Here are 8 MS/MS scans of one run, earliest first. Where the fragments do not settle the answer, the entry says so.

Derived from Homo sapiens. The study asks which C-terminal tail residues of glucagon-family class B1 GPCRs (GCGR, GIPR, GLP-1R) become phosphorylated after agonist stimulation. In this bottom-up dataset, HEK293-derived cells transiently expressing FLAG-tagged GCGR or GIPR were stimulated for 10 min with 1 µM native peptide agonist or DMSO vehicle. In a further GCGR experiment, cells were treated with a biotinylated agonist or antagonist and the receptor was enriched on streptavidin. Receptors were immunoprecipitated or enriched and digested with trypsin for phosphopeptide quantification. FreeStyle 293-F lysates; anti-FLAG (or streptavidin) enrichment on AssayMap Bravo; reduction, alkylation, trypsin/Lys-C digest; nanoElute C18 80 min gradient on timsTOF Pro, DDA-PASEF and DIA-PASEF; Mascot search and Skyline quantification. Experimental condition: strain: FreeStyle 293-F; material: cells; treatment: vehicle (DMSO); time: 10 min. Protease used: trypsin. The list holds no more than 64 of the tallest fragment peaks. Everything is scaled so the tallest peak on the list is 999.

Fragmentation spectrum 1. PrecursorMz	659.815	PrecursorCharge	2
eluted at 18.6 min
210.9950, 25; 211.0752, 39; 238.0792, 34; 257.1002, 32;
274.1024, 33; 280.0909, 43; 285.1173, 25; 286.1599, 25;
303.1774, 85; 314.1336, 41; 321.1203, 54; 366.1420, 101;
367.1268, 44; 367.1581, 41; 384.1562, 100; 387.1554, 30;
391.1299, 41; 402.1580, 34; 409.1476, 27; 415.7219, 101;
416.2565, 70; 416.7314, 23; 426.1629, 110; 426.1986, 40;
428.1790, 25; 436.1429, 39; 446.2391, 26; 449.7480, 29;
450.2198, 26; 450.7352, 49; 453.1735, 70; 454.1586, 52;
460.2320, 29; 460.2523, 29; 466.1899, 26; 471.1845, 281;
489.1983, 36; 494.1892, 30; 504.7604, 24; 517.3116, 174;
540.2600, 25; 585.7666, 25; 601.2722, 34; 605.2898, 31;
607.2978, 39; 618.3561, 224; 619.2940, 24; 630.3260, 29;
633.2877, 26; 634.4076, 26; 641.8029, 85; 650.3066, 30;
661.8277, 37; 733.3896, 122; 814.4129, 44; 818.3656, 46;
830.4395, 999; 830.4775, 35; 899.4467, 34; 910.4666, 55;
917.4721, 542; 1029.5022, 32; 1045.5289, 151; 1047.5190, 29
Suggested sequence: [Carbamidomethyl]-ESQSPDTTIQR (confidence 0.60); else E[Carbamidomethyl]SQSPDTTIQR (confidence 0.10); else other (confidence 0.30)
What each peak is (best match): b2 (274.1024); y2 (303.1774); internal-PDT (314.1336); b3-H2O (384.1562); b3 (402.1580); y7++ (415.7219); y3 (416.2565); internal-QSPD (428.1790); b4-H2O (471.1845); b4 (489.1983); y4 (517.3116); y5 (618.3561); y6 (733.3896); y7 (830.4395); y8-H2O (899.4467); y8 (917.4721); y9 (1045.5289)

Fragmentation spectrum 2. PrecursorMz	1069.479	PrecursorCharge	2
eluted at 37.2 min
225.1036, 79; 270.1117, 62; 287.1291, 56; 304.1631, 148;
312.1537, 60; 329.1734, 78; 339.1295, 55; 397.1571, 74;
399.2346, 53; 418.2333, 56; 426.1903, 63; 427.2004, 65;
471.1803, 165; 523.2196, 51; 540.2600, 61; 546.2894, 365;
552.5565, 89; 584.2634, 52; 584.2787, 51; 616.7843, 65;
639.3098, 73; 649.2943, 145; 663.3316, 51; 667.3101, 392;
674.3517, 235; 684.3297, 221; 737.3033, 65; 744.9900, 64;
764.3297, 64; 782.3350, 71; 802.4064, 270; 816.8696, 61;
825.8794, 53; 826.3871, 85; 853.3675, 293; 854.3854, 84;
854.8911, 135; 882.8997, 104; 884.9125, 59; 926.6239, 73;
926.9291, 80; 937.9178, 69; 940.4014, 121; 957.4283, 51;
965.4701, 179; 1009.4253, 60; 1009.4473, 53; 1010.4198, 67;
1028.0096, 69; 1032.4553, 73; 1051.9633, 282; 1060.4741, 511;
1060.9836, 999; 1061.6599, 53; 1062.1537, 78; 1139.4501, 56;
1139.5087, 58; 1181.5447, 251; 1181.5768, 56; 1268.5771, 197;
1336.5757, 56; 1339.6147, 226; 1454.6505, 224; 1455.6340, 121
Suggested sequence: [Carbamidomethyl]-QTSGGPVDASSEYQQELER (confidence 0.45); else other (confidence 0.55)
What each peak is: b2-NH3 (270.1117); y2 (304.1631); internal-PVD (312.1537); y3-H2O (399.2346); b5-NH3 (471.1803); y4 (546.2894); b7-NH3 (667.3101); y5 (674.3517); b7 (684.3297); b8-NH3 (782.3350); y6 (802.4064); y14-H2O++ (816.8696); y14++ (825.8794); y14++ 13C (826.3871); b9-NH3 (853.3675); y15++ (854.3854); y15++ 13C (854.8911); y16++ (882.8997); b10-NH3 (940.4014); b10 (957.4283); y7 (965.4701); precursor-H2O++ (1060.4741); precursor-NH3++ (1060.9836); y9 (1181.5447); y10 (1268.5771); b13 (1336.5757); y11 (1339.6147); y12 (1454.6505)

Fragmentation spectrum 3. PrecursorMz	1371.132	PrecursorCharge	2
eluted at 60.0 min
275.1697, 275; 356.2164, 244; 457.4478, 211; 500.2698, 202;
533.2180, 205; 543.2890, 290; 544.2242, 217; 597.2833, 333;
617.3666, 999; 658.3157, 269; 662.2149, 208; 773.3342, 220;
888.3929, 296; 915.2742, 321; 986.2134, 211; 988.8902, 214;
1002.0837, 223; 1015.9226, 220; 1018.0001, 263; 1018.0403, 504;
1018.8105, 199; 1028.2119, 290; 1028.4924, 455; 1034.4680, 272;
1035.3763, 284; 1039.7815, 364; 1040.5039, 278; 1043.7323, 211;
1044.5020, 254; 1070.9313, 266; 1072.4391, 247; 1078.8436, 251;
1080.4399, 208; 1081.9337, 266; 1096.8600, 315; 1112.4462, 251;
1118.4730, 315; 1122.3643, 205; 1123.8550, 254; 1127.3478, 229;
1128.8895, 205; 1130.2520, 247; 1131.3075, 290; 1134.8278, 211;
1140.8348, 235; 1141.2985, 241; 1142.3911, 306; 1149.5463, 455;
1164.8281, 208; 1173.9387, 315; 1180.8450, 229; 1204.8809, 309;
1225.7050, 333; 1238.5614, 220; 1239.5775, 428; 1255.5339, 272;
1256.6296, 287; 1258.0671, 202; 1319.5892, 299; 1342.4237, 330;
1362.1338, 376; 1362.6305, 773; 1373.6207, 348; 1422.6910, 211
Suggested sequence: unassigned

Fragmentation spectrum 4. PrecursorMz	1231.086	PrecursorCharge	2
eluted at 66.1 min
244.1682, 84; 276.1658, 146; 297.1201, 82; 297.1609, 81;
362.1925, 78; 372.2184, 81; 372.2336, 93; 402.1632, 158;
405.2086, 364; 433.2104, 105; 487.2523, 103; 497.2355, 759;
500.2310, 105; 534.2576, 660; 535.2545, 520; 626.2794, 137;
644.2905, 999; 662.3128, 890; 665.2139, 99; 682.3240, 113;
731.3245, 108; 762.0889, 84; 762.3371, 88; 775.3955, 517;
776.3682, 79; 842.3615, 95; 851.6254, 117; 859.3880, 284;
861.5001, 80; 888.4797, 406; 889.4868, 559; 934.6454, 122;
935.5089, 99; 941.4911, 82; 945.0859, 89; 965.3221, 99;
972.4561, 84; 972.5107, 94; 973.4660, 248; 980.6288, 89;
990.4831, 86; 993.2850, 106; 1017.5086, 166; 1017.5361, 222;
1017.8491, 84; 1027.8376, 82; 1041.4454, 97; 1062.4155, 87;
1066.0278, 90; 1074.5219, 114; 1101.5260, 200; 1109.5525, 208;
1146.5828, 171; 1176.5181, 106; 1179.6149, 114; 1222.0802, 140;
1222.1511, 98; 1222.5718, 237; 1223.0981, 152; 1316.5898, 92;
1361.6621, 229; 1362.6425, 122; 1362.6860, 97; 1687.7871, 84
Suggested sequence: [Carbamidomethyl]-DAASLESQLQDTQELLQEETR (confidence 0.70); else other (confidence 0.30)
What each peak is: y2 (276.1658); b3-H2O (297.1201); b4 (402.1632); y3 (405.2086); b5-H2O (497.2355); y4 (534.2576); b6-H2O (626.2794); b6 (644.2905); y5 (662.3128); b7 (731.3245); y6 (775.3955); b8-NH3 (842.3615); b8 (859.3880); y7 (888.4797); b9 (972.4561); y8 (1017.5086); y19++ (1109.5525); precursor-H2O++ (1222.0802); precursor-NH3++ (1222.5718); b12 (1316.5898); y11 (1361.6621)

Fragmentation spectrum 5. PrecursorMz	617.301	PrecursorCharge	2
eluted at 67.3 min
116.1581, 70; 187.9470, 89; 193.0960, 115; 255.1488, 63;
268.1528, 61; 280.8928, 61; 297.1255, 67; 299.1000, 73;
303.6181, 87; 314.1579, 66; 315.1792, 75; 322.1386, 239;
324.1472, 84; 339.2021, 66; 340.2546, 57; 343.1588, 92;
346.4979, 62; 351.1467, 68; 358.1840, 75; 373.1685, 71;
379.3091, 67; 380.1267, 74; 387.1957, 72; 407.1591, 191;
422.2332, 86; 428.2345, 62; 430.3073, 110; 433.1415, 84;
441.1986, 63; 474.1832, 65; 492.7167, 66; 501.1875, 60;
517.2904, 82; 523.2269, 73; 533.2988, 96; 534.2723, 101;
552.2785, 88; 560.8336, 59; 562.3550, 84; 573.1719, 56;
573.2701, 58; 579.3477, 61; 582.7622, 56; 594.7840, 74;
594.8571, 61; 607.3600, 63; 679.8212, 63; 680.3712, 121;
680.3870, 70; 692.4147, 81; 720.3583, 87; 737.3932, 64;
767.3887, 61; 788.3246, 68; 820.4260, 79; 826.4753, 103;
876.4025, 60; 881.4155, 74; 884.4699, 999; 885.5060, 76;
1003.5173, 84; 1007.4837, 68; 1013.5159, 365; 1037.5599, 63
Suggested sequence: [Carbamidomethyl]-YEGFFSLWK (confidence 0.85); else other (confidence 0.15)
Molecular formula: C62H80N12O15 | Protein's organism: Homo sapiens
What each peak is: a1 (193.0960); y2-H2O (315.1792); a2 (322.1386); b3 (407.1591); y4 (533.2988); internal-FSLW (534.2723); y5 (680.3712); b6 (788.3246); y7 (884.4699); y8 (1013.5159)

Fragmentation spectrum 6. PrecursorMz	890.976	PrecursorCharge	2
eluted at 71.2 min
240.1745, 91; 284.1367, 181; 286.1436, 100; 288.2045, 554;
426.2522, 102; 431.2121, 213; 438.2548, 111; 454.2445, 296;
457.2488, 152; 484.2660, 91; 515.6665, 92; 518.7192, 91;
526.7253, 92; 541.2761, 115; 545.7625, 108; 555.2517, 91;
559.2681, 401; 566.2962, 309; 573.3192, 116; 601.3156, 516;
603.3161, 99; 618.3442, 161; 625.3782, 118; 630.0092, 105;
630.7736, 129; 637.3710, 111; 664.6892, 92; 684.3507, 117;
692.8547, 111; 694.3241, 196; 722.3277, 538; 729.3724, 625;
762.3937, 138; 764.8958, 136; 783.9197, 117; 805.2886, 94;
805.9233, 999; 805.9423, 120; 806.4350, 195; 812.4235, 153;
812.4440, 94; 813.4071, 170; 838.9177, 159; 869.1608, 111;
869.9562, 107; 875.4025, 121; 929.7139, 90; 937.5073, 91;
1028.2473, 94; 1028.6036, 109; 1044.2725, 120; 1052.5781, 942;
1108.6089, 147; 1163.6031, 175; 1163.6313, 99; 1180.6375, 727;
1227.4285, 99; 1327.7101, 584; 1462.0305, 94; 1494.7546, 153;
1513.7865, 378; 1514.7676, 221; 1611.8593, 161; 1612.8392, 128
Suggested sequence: [Carbamidomethyl]-IPWFQYPIIYDIR (confidence 0.90)
Molecular formula: C89H125N19O20 | Protein's organism: Homo sapiens
What each peak is: a2 (240.1745); y2 (288.2045); a3 (426.2522); b3 (454.2445); internal-PWFQ (559.2681); y4 (566.2962); a4 (573.3192); b4 (601.3156); internal-PWFQY (722.3277); b5 (729.3724); y12++ (805.9233); b6-NH3 (875.4025); y8 (1052.5781); y9-NH3 (1163.6031); y9 (1180.6375); y10 (1327.7101); y11 (1513.7865)

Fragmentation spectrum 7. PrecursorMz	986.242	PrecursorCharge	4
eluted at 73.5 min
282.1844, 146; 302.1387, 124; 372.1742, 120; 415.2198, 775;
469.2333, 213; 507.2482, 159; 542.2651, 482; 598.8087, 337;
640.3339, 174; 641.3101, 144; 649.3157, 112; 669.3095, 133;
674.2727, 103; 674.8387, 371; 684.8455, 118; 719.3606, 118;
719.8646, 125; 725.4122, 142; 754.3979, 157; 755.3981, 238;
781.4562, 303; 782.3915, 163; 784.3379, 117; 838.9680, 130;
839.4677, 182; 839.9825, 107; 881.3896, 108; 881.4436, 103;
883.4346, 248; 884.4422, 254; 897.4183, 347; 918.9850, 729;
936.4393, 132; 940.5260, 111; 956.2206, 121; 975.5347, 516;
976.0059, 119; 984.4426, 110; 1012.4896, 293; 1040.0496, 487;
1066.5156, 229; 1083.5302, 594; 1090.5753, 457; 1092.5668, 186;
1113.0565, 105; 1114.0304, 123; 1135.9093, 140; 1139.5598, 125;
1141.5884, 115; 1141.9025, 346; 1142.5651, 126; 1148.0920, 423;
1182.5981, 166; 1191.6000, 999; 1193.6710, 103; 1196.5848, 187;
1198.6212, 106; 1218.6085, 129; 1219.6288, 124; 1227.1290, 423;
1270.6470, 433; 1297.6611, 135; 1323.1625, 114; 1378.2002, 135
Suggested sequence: VSLDPELEEALTSASDTELC[Carbamidomethyl]DLAAILGM[Carbamidomethyl]HNLITNTK (confidence 0.15); else VSLDPELEEALTSASDTE[Carbamidomethyl]LC[Carbamidomethyl]DLAAILGMHNLITNTK (confidence 0.10); else VSLDPELEEALTSASDTELC[Carbamidomethyl]D[Carbamidomethyl]LAAILGMHNLITNTK (confidence 0.10); else other (confidence 0.65)
What each peak is (best match): b3-H2O (282.1844); b4 (415.2198); internal-PELE (469.2333); b6 (641.3101); internal-PELEEA (669.3095); b7 (754.3979); b8 (883.4346); b8 13C (884.4422); y8 (940.5260); b9 (1012.4896); b10 (1083.5302); y19++ (1092.5668); y21-H2O++ (1191.6000); b11 (1196.5848); y23-H2O++ (1270.6470); b12 (1297.6611); y24++ (1323.1625)

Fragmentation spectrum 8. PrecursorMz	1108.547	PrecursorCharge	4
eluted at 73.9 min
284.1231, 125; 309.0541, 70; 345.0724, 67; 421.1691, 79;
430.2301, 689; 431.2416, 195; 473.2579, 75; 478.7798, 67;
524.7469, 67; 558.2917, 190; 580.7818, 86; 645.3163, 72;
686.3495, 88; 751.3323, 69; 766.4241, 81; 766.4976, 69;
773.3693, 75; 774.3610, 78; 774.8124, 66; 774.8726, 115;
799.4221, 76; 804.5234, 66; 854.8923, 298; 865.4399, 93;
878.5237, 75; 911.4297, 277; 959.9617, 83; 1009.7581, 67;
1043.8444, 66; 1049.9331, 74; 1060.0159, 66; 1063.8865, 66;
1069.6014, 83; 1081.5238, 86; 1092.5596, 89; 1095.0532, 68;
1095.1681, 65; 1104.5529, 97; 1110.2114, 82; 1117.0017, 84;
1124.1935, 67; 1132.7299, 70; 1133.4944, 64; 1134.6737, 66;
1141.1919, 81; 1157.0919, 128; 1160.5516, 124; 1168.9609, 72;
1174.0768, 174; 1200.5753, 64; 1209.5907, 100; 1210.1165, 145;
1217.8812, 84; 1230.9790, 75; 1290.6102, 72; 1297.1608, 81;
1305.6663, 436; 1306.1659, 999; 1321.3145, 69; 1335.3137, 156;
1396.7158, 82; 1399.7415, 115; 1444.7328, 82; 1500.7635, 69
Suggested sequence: no reliable match